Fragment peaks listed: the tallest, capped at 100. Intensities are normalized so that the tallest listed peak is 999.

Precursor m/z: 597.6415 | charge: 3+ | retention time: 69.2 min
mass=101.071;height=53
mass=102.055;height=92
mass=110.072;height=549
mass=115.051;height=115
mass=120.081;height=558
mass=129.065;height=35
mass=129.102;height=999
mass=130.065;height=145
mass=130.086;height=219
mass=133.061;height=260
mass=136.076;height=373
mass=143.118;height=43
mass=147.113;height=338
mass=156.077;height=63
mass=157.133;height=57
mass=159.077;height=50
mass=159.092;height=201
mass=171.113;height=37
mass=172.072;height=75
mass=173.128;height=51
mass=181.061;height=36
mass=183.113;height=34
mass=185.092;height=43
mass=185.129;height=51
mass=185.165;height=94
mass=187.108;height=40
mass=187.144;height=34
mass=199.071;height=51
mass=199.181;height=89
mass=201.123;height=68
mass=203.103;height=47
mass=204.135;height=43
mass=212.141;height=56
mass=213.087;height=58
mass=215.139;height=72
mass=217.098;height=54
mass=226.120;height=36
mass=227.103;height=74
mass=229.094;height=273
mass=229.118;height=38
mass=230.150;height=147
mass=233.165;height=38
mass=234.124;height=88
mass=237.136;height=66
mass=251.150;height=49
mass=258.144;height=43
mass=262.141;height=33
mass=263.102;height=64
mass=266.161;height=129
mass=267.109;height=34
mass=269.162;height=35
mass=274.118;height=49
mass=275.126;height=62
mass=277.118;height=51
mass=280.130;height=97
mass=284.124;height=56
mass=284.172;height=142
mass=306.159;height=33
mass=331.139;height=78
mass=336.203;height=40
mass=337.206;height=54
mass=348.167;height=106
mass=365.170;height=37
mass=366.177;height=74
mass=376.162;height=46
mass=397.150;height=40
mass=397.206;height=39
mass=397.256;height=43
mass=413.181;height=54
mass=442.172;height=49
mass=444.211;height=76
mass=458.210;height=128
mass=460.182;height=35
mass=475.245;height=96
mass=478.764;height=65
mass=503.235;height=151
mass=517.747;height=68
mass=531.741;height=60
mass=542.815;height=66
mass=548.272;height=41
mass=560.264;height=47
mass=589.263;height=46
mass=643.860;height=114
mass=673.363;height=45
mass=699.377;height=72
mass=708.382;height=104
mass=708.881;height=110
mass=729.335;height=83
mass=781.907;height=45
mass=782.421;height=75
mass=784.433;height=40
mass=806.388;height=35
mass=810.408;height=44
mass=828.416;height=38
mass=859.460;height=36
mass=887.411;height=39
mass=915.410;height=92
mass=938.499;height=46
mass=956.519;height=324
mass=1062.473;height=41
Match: GGNFETTKPGELYIHK
ID confidence: 0.99
Runners-up: none close
Calculated mass: 1789.8999 Da; Mass error: +1.5 ppm; Source protein: NAD(P) transhydrogenase, mitochondrial (NNT, Q13423); Protein positions: 351-366; Organism: Homo sapiens; Precursor neutral mass: 1789.903 Da
Assigned peaks: y1-H2O = 129.10, imm F = 120.08, imm H = 110.07, imm Y = 136.08, y1 = 147.11, y8 = 956.52, b3 = 229.09, y1-NH3 = 130.09, y2 = 284.17, y2-H2O = 266.16, b9-NH3²⁺ = 458.21, b2 = 115.05, y11²⁺ = 643.86, y12²⁺ isotope = 708.88, a4 = 348.17, y12²⁺ = 708.38, imm E = 102.06, y12-H2O²⁺ = 699.38, y9²⁺ = 542.82, y8²⁺ = 478.76, internal PGE = 284.12, y5²⁺ = 337.21, b4 = 376.16, y13²⁺ = 781.91, y3 = 397.26, y6-H2O = 784.43, internal PGEL = 397.21, y7 = 859.46

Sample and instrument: Species: Homo sapiens. Conditions of this sample: method: Q Exactive, LC-MS/MS. Fragmentation was carried out by HCD.